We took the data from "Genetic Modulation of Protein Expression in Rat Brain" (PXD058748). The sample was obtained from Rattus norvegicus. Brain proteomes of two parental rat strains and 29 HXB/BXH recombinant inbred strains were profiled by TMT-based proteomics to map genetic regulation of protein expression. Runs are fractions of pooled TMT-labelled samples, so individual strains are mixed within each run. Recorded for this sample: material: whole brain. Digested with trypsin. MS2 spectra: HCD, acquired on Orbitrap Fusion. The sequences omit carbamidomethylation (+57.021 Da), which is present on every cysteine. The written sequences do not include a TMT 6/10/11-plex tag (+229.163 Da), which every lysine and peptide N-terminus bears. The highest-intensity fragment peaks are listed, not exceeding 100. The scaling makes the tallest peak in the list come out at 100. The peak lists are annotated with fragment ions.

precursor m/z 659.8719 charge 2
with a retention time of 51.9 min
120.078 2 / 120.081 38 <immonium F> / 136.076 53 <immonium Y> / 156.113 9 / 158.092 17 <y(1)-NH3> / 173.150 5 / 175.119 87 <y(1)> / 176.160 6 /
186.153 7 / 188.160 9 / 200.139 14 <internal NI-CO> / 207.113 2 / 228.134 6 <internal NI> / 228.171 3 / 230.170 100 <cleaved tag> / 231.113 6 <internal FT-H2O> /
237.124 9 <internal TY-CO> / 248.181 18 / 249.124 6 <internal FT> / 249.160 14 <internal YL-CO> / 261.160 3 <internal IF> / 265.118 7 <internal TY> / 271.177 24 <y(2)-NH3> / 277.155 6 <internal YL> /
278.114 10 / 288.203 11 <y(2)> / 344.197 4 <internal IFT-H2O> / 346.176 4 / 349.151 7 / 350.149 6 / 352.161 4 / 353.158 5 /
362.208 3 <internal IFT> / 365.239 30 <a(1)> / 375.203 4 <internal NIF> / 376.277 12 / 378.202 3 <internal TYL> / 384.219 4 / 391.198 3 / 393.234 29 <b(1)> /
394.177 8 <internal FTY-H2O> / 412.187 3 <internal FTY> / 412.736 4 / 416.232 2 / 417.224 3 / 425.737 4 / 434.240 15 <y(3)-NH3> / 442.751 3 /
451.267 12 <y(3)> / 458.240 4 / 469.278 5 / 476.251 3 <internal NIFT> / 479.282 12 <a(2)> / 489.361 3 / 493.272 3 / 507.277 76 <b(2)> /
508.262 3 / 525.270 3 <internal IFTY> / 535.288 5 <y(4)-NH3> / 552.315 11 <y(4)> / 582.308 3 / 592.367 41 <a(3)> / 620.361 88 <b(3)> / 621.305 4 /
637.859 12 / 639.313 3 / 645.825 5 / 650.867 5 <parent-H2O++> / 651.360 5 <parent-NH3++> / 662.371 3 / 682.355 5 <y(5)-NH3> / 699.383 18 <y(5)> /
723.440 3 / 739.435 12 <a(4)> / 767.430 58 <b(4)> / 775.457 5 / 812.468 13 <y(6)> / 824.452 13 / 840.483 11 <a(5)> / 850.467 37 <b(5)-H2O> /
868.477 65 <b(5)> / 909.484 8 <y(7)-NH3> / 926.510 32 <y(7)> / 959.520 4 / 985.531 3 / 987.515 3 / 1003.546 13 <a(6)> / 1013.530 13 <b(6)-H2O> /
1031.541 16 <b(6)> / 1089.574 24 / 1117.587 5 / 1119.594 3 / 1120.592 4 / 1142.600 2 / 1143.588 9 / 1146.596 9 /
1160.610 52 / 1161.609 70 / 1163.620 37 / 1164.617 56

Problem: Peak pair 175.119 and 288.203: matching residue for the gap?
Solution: Here the gap is 113.084, a match for leucine or isoleucine (L/I) with its residue mass of 113.084.

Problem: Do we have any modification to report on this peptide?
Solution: None.

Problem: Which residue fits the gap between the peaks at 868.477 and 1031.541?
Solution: Spacing 163.064 -> tyrosine (Y), residue mass 163.063.

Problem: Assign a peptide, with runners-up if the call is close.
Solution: YNIFTYLR - 99%

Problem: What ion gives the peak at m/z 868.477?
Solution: The identity of the m/z 868.477 peak is b(5): the first 5 residues (YNIFT), charge 1+.

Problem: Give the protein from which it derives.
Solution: Metabotropic glutamate receptor 2 (Grm2, P31421), residues 453 to 460.

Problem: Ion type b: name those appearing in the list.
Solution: b1, b2, b3, b4, b5 and b6.